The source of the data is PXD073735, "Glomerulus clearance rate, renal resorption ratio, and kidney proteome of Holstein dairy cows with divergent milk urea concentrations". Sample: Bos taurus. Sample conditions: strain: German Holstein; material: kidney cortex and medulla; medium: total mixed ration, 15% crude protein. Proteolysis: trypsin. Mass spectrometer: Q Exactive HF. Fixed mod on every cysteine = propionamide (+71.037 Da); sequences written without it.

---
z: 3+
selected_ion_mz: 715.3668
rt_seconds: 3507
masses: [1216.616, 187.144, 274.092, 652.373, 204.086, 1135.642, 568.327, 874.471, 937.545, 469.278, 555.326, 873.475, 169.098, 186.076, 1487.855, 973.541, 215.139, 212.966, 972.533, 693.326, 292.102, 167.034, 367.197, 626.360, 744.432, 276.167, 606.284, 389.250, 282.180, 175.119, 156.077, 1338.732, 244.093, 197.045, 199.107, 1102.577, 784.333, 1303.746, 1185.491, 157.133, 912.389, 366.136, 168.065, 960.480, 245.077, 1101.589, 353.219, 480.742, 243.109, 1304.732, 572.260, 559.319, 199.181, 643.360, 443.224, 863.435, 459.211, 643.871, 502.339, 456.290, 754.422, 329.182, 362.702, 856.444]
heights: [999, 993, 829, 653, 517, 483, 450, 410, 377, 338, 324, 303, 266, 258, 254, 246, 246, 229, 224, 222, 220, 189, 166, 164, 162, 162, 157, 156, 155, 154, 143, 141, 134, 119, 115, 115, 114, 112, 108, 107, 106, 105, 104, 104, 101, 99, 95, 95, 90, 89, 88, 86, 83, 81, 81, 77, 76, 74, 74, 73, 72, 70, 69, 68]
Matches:
1. ALPAPTPTLAPVPSR, carrying O-linked sugar of composition HexNAc1Hex1NeuAc1 (+656.228 Da) at an undetermined site (90%)
Annotation: [(157.13, "a2"), (168.07, "ox HexNAc-2H2O"), (169.10, "internal-PA"), (175.12, "y1"), (186.08, "ox HexNAc-H2O"), (187.14, "internal-TL-CO"), (199.11, "internal-PT"), (204.09, "ox HexNAc"), (215.14, "internal-TL"), (274.09, "ox NeuAc-H2O"), (282.18, "b3"), (292.10, "ox NeuAc"), (353.22, "b4"), (366.14, "ox HexHexNAc"), (367.20, "internal-PAPT"), (469.28, "y9^2"), (555.33, "y5"), (559.32, "y11-H2O^2"), (568.33, "y11^2"), (626.36, "y6"), (643.36, "y13-H2O^2"), (652.37, "y13^2"), (744.43, "Y0^2"), (937.55, "y9"), (1135.64, "y11"), (1303.75, "y13"), (1487.86, "Y0")]